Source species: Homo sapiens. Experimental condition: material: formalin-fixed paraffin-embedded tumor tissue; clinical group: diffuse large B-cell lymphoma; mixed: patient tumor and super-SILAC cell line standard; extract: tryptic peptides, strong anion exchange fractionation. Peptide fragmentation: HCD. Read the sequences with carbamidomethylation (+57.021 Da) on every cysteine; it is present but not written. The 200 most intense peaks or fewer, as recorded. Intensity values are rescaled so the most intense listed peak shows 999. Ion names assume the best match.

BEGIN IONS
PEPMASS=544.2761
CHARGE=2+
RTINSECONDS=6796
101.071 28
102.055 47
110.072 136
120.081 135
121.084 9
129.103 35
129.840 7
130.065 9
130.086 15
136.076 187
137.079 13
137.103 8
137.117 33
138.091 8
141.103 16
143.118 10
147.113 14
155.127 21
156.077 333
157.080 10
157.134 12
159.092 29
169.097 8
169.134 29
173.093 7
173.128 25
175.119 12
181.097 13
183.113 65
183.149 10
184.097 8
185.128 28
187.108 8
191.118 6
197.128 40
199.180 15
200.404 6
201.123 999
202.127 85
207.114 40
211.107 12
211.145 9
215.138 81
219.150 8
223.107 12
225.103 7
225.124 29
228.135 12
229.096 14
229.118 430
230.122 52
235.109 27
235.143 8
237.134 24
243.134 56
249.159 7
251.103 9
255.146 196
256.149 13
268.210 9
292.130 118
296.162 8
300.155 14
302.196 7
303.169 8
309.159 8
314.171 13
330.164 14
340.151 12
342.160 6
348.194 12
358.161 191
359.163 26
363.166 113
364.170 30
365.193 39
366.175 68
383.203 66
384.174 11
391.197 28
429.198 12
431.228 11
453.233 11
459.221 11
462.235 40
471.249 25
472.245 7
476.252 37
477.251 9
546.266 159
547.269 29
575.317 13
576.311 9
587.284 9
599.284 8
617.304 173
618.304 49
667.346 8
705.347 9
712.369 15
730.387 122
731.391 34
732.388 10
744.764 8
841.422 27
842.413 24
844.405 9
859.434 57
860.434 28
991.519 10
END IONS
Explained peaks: 156.08 is y_1+, 255.15 is y_2+, 383.20 is y_3+, 546.27 is y_4+, 617.30 is y_5+, 309.16 is y_5++, 730.39 is y_6+, 859.43 is y_7+, 229.12 is b_2+, 358.16 is b_3+, 471.25 is b_4+, 705.35 is b_6+, 237.13 is y_2-H2O+, 365.19 is y_3-H2O+, 366.18 is y_3-NH3+, 841.42 is y_7-H2O+, 842.41 is y_7-NH3+, 211.11 is b_2-H2O+, 340.15 is b_3-H2O+, 453.23 is b_4-H2O+, 201.12 is a_2+, 330.16 is a_3+, 157.13 is internal LA-CO, 185.13 is internal LA, 207.11 is internal AY-CO, 215.14 is internal LE-CO, 225.12 is internal LE-H2O, 228.14 is internal QV, 235.11 is internal AY, 243.13 is internal LE, 292.13 is internal YQ, 296.16 is internal ELA-H2O, 314.17 is internal ELA, 348.19 is internal LAY, 363.17 is internal AYQ, 391.20 is internal YQV, 462.24 is internal AYQV, 476.25 is internal LAYQ, 101.07 is imm Q, 102.06 is imm E, 110.07 is imm H, 136.08 is imm Y, 137.08 is imm Y iso1, 157.08 is y_1+ iso1, 202.13 is a_2+ iso1, 230.12 is b_2+ iso1, 256.15 is y_2+ iso1, 359.16 is b_3+ iso1, 364.17 is internal AYQ iso1, 477.25 is internal LAYQ iso1, 547.27 is y_4+ iso1, 618.30 is y_5+ iso1, 731.39 is y_6+ iso1, 732.39 is y_6+ iso2, 860.43 is y_7+ iso1
Top hit: DLELAYQVH
ID confidence: very high
Modified residues: none
Theoretical neutral mass: 1086.5346 Da
Error: +2.8 ppm
Bond coverage: 7 of 8
Organism: Homo sapiens
Observed mass: 1086.538 Da
Order not shown by the fragments: D1-L2